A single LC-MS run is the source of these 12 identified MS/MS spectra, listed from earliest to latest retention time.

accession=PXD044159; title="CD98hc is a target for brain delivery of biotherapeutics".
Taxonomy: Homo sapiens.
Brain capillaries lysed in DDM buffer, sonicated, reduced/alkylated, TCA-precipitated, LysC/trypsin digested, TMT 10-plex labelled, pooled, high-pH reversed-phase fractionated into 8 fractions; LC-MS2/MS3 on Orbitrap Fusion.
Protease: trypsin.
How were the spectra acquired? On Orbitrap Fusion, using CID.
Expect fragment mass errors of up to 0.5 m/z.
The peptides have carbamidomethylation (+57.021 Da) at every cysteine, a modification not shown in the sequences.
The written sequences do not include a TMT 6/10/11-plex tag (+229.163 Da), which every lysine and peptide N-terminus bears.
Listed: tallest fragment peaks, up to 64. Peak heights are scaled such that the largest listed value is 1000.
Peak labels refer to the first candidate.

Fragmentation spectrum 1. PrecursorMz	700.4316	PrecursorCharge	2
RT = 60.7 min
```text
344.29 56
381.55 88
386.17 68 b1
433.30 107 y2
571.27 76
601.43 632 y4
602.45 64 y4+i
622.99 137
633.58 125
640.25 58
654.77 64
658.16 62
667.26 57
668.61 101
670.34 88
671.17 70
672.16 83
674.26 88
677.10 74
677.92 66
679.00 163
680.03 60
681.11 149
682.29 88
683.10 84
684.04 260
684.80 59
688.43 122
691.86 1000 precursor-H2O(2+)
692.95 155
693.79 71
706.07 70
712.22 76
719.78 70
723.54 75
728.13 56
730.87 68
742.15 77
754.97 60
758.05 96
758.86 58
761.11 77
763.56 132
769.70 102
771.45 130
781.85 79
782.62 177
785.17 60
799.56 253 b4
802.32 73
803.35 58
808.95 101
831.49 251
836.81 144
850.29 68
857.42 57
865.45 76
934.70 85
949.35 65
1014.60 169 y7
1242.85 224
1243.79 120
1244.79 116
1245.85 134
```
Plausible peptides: {"RNWIPAGK": "highly likely, 90%"}
Matched intensity: 29% | Backbone bonds with an ion: 3 of 7 | Taxon: Homo sapiens | Measured neutral mass: 1398.849 Da

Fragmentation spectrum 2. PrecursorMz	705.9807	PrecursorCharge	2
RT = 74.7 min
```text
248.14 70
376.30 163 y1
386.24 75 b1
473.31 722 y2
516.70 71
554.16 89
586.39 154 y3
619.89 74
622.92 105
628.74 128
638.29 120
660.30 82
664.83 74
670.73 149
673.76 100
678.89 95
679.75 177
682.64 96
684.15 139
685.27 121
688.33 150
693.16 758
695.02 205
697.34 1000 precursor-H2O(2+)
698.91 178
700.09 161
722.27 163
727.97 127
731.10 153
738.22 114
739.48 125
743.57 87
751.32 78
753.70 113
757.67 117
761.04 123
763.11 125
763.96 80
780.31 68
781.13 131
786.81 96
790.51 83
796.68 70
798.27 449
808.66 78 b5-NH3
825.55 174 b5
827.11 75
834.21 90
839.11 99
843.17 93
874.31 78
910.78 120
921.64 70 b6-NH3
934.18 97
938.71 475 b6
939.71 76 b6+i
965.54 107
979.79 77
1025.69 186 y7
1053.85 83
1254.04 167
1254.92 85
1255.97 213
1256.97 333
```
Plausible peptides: {"RVQVILPK": "highly likely, 95%"}
Matched intensity: 31% | Backbone bonds with an ion: 4 of 7 | Taxon: Homo sapiens | Measured neutral mass: 1409.947 Da

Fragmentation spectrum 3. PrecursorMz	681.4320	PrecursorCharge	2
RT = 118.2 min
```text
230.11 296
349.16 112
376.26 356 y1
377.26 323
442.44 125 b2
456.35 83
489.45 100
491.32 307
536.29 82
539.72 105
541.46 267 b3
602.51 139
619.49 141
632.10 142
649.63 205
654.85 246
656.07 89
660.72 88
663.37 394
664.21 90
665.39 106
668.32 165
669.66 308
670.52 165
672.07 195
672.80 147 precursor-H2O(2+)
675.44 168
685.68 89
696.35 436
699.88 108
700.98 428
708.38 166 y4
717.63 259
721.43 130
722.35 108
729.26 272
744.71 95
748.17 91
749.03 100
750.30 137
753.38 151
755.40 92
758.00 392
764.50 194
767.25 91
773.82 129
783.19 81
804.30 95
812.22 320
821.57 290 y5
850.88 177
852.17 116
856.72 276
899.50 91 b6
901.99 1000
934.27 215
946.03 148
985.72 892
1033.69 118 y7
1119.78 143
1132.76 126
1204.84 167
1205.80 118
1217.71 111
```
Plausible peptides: {"VLVLMNSK": "highly likely, 90%"}
Matched intensity: 12% | Backbone bonds with an ion: 6 of 7 | Taxon: Homo sapiens | Measured neutral mass: 1360.849 Da

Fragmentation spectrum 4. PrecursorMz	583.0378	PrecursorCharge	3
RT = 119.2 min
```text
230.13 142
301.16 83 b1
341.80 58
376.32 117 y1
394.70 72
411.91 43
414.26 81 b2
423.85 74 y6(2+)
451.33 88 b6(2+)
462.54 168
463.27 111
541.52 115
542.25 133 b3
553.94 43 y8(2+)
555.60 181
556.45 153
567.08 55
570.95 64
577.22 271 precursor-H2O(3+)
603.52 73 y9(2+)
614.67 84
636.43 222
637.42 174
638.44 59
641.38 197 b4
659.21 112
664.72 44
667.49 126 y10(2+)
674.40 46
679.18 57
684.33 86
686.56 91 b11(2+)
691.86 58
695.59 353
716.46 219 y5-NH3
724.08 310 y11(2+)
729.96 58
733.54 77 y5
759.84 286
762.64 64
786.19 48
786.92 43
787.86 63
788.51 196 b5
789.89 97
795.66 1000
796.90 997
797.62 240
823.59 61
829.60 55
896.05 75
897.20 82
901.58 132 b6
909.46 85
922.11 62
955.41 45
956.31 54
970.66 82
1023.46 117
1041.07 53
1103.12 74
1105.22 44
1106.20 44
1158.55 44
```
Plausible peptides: {"AIQVFLLGGSRK": "almost certain, 99%"}
Matched intensity: 27% | Backbone bonds with an ion: 8 of 11 | Taxon: Homo sapiens | Measured neutral mass: 1746.092 Da

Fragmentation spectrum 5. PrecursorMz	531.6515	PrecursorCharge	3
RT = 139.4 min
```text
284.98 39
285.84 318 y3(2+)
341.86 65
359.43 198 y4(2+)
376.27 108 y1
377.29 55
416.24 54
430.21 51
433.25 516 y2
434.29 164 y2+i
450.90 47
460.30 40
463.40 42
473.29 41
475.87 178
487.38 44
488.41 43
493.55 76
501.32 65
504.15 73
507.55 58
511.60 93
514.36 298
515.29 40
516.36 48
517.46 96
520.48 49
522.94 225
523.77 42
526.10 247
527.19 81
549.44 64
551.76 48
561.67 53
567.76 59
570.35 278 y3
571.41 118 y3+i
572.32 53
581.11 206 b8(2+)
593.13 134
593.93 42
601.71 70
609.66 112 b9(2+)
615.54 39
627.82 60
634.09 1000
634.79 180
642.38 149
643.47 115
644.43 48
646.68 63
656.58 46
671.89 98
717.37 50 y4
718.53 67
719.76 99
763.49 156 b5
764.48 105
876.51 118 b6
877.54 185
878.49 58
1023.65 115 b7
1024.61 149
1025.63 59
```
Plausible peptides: {"FIAMALFHGK": "almost certain, 99%"}
Matched intensity: 32% | Backbone bonds with an ion: 5 of 9 | Measured neutral mass: 1591.933 Da

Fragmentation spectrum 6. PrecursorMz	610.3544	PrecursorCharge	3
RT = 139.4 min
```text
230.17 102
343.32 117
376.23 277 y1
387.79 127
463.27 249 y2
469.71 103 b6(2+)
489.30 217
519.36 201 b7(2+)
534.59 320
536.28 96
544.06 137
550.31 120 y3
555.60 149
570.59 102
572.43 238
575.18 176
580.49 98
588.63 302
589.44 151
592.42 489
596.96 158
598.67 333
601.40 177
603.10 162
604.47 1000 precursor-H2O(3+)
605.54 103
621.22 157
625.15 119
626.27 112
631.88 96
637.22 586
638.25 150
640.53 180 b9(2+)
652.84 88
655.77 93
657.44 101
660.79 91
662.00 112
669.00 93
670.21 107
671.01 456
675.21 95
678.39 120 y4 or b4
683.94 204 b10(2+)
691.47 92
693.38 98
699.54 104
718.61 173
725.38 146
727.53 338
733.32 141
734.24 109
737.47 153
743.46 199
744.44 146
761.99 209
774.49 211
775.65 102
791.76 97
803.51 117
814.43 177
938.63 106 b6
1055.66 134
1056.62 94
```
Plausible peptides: {"FVTTLFVNQSSK": "almost certain, 98%"}
Matched intensity: 22% | Backbone bonds with an ion: 5 of 11 | Taxon: Homo sapiens | Measured neutral mass: 1828.041 Da

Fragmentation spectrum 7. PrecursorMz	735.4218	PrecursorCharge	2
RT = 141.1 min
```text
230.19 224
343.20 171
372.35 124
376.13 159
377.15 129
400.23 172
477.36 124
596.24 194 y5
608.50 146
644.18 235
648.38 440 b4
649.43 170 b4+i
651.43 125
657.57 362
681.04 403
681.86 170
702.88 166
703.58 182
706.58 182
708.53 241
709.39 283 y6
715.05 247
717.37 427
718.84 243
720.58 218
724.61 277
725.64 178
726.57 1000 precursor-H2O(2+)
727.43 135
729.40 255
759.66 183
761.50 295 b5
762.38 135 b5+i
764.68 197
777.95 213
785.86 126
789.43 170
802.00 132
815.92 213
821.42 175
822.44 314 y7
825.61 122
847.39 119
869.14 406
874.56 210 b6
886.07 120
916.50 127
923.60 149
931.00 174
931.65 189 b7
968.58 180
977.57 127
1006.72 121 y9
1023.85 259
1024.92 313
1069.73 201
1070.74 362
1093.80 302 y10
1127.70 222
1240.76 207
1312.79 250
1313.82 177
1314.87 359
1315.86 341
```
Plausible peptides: {"FSIAILGSYNR": "almost certain, 99%"}
Matched intensity: 25% | Backbone bonds with an ion: 6 of 10 | Taxon: Homo sapiens | Measured neutral mass: 1468.829 Da

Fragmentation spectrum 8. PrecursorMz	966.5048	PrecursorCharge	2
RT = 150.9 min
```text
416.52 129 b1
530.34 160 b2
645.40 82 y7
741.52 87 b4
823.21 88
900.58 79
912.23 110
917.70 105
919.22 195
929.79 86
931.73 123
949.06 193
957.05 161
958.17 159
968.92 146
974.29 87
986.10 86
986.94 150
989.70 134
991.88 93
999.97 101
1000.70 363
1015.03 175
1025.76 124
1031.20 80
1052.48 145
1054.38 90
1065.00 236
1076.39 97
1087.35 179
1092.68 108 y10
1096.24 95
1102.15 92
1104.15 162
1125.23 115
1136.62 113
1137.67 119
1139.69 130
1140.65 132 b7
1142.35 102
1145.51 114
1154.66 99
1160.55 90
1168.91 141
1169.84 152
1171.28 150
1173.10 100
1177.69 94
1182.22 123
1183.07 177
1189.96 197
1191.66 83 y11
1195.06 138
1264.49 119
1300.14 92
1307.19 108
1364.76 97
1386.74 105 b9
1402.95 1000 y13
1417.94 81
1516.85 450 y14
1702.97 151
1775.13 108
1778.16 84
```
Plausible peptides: {"WNPNVNWFVGGGSIR": "almost certain, 99%"}
Matched intensity: 25% | Backbone bonds with an ion: 7 of 14 | Taxon: Homo sapiens | Measured neutral mass: 1930.995 Da

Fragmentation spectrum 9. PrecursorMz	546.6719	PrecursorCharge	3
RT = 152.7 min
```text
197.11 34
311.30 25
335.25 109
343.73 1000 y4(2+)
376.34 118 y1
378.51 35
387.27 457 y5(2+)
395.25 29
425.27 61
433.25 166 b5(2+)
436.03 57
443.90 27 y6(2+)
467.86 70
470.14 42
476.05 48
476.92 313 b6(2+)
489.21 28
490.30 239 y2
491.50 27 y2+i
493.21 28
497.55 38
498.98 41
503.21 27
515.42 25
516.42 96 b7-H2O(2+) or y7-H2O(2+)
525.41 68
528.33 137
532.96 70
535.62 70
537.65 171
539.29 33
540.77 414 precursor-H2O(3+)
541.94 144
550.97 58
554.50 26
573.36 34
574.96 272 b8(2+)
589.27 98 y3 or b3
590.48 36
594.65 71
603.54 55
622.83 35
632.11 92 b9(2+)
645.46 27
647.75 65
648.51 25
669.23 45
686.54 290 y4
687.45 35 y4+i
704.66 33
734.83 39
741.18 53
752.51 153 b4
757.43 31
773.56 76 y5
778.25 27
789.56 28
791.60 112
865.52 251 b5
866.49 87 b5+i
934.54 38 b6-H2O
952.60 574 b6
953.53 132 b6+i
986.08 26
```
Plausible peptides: {"VLFYISPVNK": "almost certain, 99%"}
Matched intensity: 69% | Backbone bonds with an ion: 5 of 9 | Taxon: Homo sapiens | Measured neutral mass: 1636.994 Da

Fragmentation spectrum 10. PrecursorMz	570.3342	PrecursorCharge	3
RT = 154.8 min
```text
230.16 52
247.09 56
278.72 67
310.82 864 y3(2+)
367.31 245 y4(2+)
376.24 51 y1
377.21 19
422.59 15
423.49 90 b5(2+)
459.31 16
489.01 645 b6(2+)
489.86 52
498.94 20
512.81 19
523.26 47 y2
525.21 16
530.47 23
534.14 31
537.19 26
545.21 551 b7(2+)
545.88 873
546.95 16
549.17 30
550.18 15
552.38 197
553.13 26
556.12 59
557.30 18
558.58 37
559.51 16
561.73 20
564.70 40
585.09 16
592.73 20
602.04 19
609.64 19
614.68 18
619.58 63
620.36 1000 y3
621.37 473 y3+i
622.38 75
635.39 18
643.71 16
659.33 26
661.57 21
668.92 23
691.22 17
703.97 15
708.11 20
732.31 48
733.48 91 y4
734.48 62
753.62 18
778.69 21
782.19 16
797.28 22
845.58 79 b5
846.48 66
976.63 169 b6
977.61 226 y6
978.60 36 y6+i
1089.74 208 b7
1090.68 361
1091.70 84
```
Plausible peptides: {"QFINLMLPM[Oxidation]K": "almost certain, 99%"}
Matched intensity: 63% | Backbone bonds with an ion: 6 of 9 | Taxon: Homo sapiens | Measured neutral mass: 1707.981 Da

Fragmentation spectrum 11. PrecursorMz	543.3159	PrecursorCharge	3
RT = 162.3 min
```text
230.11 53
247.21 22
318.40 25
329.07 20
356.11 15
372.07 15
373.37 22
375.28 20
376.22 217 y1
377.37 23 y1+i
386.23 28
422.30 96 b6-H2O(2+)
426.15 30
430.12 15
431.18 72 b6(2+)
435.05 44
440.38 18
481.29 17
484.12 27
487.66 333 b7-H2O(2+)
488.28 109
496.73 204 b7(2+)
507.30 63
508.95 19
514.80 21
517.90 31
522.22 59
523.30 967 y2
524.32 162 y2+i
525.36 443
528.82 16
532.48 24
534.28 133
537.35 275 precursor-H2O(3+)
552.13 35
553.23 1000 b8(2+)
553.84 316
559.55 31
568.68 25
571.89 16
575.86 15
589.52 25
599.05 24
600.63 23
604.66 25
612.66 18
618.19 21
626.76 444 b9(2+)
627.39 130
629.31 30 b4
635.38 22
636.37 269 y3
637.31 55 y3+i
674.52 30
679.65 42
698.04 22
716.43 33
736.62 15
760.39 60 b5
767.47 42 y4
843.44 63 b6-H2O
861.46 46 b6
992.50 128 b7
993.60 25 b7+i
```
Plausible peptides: {"NVSVMTMIFK": "almost certain, 99%"}
Matched intensity: 68% | Backbone bonds with an ion: 6 of 9 | Taxon: Homo sapiens | Measured neutral mass: 1626.926 Da

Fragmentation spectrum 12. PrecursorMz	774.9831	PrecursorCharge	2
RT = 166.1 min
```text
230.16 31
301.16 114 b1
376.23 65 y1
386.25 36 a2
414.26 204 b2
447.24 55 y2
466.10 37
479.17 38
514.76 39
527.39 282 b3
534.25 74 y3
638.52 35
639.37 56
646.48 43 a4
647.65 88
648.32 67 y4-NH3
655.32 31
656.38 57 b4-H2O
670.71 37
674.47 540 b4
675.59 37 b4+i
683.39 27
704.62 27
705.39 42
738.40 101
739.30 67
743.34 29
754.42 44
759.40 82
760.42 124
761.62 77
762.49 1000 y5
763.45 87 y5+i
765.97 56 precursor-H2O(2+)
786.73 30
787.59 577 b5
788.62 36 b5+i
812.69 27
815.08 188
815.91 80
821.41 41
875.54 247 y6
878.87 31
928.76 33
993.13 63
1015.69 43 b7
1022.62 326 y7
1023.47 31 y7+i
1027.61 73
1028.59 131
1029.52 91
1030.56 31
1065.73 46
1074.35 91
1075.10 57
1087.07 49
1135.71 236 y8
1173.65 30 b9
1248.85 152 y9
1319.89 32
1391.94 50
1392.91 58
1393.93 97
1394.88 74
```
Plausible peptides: {"AILFLPMSAK": "almost certain, 99%"}
Matched intensity: 65% | Backbone bonds with an ion: 8 of 9 | Taxon: Homo sapiens | Measured neutral mass: 1547.952 Da